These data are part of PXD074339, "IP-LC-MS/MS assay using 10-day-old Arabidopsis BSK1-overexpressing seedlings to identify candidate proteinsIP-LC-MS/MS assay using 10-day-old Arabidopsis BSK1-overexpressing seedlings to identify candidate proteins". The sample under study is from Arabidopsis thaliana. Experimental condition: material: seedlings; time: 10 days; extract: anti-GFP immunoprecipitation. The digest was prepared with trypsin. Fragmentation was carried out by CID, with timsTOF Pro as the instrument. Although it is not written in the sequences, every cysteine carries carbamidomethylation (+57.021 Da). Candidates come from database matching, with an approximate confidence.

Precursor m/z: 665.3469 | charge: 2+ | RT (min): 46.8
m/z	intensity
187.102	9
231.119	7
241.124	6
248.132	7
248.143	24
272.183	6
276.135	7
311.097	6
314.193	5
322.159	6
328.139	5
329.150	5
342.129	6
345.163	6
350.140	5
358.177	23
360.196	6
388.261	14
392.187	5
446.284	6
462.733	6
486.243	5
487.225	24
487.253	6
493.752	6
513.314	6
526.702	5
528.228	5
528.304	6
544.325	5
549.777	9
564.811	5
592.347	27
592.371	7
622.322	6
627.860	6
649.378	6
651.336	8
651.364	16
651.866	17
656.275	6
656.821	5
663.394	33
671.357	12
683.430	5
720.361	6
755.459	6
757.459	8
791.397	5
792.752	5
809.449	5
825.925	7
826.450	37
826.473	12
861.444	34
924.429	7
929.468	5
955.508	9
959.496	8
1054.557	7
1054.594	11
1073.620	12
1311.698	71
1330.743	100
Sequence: QFVEYAFGQLK (high)
PTMs: none
Formula: C64H92N14O17
Error: +2.1 ppm
Matched intensity: 27%
Bonds covered: 5 of 10
Measured neutral mass: 1328.679 Da
Order not shown by the fragments: Q1-F2, V3-E4, F7-G8, Q9-K11
Peak labels: 248.143 [a2], 276.135 [b2], 358.177 [b3-17], 388.261 [y3], 486.243 [b4-18], 487.225 [b4-17], 592.347 [y5], 663.394 [y6], 826.450 [y7], 924.429 [b8-18], 1054.557 [y9]